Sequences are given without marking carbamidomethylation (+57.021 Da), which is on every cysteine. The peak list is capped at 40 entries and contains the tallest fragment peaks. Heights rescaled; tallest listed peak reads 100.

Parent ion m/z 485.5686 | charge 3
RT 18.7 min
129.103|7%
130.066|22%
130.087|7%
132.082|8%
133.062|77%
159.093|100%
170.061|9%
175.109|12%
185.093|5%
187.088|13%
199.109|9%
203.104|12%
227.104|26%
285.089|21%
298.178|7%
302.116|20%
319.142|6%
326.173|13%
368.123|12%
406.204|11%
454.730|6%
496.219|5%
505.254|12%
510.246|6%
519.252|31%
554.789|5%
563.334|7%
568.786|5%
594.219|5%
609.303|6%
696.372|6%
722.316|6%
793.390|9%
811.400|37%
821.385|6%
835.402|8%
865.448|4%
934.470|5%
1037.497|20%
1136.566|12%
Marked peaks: 133.062: y1; 319.142: y2; 203.104: b2; 696.372: b6; 811.400: b7; 406.204: b7²⁺; 454.730: b8²⁺; 1037.497: b9; 519.252: b9²⁺; 1136.566: b10; 568.786: b10²⁺; 302.116: y2-NH3; 185.093: b2-H2O; 298.178: b3-H2O; 563.334: b5-H2O; 793.390: b7-H2O; 510.246: b9-H2O²⁺; 175.109: a2; 199.109: int(PE-CO); 227.104: int(PE); 326.173: int(PEV); 368.123: int(HDD); 496.219: int(KHDD); 159.093: W immonium
Best hit: TTLKHDDPEVWN [99%]
Mods: none; Monoisotopic mass: 1453.6838 Da; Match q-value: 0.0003; Species: Kuenenia stuttgartiensis; Order taken from the database: L3-D6

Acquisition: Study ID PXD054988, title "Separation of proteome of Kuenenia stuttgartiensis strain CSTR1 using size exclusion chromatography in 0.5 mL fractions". The biological source of the sample is Candidatus Kuenenia stuttgartensis. Cell extract of the anammox bacterium Kuenenia stuttgartiensis strain CSTR1 was separated by size exclusion chromatography into 0.5 mL fractions. Each fraction and the crude extract were analysed by shotgun proteomics to map protein elution profiles. Recorded for this sample: run type: fraction series; strain: CSTR1; material: cell extract; extract: size exclusion fraction F17 (0.5 mL); fraction: F17. Protease used: trypsin. Mass spectrometer Orbitrap Fusion, fragmentation HCD.